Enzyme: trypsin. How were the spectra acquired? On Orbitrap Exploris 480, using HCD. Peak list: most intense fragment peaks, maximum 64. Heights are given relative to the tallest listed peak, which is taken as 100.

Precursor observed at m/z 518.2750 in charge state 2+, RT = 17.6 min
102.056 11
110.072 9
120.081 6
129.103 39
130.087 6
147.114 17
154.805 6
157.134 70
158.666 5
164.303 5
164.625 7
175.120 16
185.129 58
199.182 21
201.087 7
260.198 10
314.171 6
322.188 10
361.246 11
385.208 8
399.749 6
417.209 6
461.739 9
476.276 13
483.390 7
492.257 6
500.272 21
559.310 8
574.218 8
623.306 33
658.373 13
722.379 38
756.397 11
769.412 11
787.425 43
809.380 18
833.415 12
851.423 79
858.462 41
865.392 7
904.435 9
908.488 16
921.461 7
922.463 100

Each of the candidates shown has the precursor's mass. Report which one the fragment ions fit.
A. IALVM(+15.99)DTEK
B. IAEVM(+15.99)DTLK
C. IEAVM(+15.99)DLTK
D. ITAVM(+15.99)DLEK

B, sequence IAEVM(+15.99)DTLK. Number of matched b and y ions: 5 for A, 11 for B, 8 for C and 3 for D.

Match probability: 99%
Matched peaks:
- y1, 147.114
- y2, 260.198
- y3, 361.246
- y4, 476.276
- y5, 623.306
- y6, 722.379
- y7, 851.423
- y8, 922.463
- y8 2+, 461.739
- b2, 185.129
- b3, 314.171
- y1-H2O, 129.103
- y1-NH3, 130.087
- y5-CH4SO, 559.310
- y7-CH4SO, 787.425
- y7-H2O, 833.415
- y7-H2O 2+, 417.209
- y8-CH4SO, 858.462
- y8-H2O, 904.435
- a2, 157.134
- internal AE, 201.087
- Imm-E, 102.056